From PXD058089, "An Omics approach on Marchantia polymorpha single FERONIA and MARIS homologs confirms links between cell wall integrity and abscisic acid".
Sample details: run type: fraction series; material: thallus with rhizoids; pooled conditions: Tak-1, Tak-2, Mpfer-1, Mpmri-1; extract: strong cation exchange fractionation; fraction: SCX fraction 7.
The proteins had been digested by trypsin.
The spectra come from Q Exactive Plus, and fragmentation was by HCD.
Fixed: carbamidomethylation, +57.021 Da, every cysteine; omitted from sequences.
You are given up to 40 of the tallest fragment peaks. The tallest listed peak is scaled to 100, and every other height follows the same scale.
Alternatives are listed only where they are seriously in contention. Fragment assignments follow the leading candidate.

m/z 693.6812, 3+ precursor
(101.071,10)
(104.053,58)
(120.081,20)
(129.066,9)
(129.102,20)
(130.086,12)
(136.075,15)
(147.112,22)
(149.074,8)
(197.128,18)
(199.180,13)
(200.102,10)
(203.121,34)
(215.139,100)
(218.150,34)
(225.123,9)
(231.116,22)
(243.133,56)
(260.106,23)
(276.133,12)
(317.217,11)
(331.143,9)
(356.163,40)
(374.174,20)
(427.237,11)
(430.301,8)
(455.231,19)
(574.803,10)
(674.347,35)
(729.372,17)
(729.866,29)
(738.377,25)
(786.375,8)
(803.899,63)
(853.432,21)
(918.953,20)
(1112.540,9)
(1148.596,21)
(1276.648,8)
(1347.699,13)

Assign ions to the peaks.
Imm-Q = 101.071; Imm-M = 104.053; y1-18 = 129.102; y1-17 = 130.086; y1 = 147.112; int QA = 200.102; int MV-28 = 203.121; a2 = 215.139; y2 = 218.150; b2-18 = 225.123; int MV = 231.116; b2 = 243.133; int MQ = 260.106; y3 = 317.217; int MQA = 331.143; b3-18 = 356.163; b3 = 374.174; y4 = 430.301; b4-18 = 455.231; y10(2+) = 574.803; y12(2+) = 674.347; y13-18(2+) = 729.372; y13-17(2+) = 729.866; y13(2+) = 738.377; y14(2+) = 803.899; y15(2+) = 853.432; y16(2+) = 918.953; y10 = 1148.596; y11 = 1276.648; y12 = 1347.699

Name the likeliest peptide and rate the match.
EIMVMQAQSCDLKDLVAK (high)